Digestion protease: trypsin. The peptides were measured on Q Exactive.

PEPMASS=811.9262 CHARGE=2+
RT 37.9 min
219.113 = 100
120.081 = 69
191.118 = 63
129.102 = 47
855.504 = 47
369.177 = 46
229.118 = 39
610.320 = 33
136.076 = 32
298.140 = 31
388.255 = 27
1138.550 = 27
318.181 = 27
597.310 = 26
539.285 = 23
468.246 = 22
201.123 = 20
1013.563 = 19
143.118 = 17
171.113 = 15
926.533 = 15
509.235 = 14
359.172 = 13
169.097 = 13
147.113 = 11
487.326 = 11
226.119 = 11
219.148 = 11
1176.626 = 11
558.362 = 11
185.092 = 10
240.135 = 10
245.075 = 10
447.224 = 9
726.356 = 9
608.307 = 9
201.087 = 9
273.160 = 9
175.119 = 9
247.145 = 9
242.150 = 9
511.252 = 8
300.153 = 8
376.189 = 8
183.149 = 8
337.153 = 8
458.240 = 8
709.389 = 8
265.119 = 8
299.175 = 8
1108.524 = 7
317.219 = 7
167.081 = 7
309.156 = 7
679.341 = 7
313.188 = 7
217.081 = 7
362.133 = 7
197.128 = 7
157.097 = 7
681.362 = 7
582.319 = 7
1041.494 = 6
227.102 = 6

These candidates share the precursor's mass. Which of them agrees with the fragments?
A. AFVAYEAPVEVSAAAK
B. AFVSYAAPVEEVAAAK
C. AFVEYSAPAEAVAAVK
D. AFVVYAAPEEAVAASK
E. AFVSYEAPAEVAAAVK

AFVEYSAPAEAVAAVK (C).

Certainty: near certain, 99%
Peak identities:
  120.081 F immonium
  129.102 y1-H2O
  136.076 Y immonium
  143.118 int(AV-CO)
  147.113 y1
  169.097 int(AP)
  171.113 int(AV)
  191.118 a2
  201.087 int(AE)
  201.123 int(VE-CO)
  219.113 b2
  219.148 int(FV-CO)
  229.118 int(VE)
  240.135 int(APA)
  242.150 int(AVA)
  247.145 int(FV)
  298.140 int(PAE)
  300.153 int(EAV)
  313.188 int(AVAA)
  317.219 y3
  318.181 b3
  369.177 int(APAE)
  376.189 int(FVE)
  388.255 y4
  447.224 b4
  468.246 int(PAEAV)
  487.326 y5
  539.285 int(PAEAVA)
  558.362 y6
  926.533 y10
  1013.563 y11
  1176.626 y12